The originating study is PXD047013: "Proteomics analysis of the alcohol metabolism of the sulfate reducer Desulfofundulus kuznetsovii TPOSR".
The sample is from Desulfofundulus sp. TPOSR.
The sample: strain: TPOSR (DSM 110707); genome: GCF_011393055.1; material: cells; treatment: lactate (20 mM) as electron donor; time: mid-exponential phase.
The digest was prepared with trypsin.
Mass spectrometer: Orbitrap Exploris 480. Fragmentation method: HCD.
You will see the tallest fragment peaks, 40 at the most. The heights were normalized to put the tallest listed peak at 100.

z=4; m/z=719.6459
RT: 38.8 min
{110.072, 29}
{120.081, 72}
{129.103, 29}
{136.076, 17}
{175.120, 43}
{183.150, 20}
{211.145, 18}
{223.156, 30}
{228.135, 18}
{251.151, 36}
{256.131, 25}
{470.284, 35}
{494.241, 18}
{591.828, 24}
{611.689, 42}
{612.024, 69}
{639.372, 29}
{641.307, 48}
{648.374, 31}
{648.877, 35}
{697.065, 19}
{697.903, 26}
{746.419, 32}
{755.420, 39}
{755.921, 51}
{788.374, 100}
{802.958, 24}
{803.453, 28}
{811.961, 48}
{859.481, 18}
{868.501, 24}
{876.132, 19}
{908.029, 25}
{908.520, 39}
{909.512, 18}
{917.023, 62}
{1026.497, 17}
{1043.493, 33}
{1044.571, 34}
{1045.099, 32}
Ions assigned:
175.120 y1 +R
470.284 y8++
648.374 y11++ +LKD
755.420 y13++ +DV
811.961 y14++ +L
611.689 y16+++ +PL
251.151 b2 +HI
494.241 b4 +NE
641.307 b5 +F
788.374 b6 +F
1043.493 b9 +PGT
639.372 y11-H2O++
746.419 y13-H2O++
802.958 y14-H2O++
803.453 y14-NH3++
908.029 y16-H2O++
908.520 y16-NH3++
223.156 a2
183.150 int(PL-CO)
211.145 int(PL)
228.135 int(IN)
256.131 int(PGT)
110.072 imm H
120.081 imm F
612.024 y16+++ isotope
648.877 y11++ isotope
755.921 y13++ isotope
Sequences that fit:
* HINEFFPGTPLLDVLKDGRPQLGRR, 0.90
PTMs: none; Chemical formula: C130H207N39O35; Precursor error: -2.5 ppm; Share of listed intensity explained: 75%; Bonds covered: 10 of 24